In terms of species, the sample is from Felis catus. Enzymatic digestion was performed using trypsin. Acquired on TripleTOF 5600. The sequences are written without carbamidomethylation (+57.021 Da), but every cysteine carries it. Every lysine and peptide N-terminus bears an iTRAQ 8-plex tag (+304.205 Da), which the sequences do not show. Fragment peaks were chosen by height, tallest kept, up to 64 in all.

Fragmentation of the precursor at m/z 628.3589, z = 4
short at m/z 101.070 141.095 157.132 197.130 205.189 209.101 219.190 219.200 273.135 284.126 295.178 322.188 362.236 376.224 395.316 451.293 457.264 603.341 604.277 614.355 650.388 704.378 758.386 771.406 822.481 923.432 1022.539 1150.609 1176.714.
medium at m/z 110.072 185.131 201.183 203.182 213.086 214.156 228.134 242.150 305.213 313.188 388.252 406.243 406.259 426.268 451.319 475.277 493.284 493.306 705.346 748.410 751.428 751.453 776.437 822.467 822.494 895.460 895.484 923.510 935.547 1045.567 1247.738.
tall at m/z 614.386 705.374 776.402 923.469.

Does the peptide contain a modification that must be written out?
No, there is none to report.

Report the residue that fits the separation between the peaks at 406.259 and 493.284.
Subtraction gives 87.025, which matches the residue mass of serine (S) (87.032).

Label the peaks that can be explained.
b5 at 776.402 | b4 at 705.374 | b6 at 923.469 | y2 at 614.386 | internal QLA at 313.188 | y1 at 451.319 | internal QL at 242.150 | b2 at 493.284 | H immonium at 110.072 | b1 at 406.259 | b2-H2O at 475.277 | internal QL-CO at 214.156 | internal VQ at 228.134 | y3 at 751.453 | a5 at 748.410 | internal QLAL at 426.268 | y8 at 1247.738 | y5 at 935.547 | internal PD at 213.086 | a6 at 895.484 | tag ion at 305.213 | y3++ at 376.224 | b7 at 1022.539 | internal LAH at 322.188 | y7 at 1176.714 | Q immonium at 101.070 | internal PDA at 284.126 | b5-H2O at 758.386 | b8 at 1150.609 | y4 at 822.481

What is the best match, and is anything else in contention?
{"TSPDAFVQLALQLAHYK": 0.99}